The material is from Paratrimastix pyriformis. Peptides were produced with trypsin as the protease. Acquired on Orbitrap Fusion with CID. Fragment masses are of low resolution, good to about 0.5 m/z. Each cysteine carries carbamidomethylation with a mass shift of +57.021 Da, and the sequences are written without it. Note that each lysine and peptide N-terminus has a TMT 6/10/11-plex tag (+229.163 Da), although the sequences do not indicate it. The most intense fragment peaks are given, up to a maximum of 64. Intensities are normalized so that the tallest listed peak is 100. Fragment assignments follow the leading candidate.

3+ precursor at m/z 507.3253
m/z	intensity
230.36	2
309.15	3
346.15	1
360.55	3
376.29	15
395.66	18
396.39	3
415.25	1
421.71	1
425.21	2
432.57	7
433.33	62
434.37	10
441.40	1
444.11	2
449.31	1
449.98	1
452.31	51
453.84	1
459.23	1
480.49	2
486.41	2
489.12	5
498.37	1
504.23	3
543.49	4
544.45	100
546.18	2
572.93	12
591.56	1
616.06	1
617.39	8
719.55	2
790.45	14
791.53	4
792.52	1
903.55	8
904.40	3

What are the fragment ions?
309.15 is y4^2, 376.29 is y1, 395.66 is b5^2, 433.33 is y2, 434.37 is y2 13C, 452.31 is b6^2, 504.23 is y3, 544.45 is b8^2, 572.93 is b9^2, 617.39 is y4, 790.45 is b5, 791.53 is b5 13C, 903.55 is b6, 904.40 is b6 13C

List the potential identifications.
TLFQALLAGK, 99%

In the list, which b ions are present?
b5, b6, b8 and b9.

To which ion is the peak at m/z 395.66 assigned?
Ion: b5^2. m/z: 395.66. Corresponds to the first 5 residues (TLFQA), charge 2+.

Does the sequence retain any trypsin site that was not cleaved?
It has none.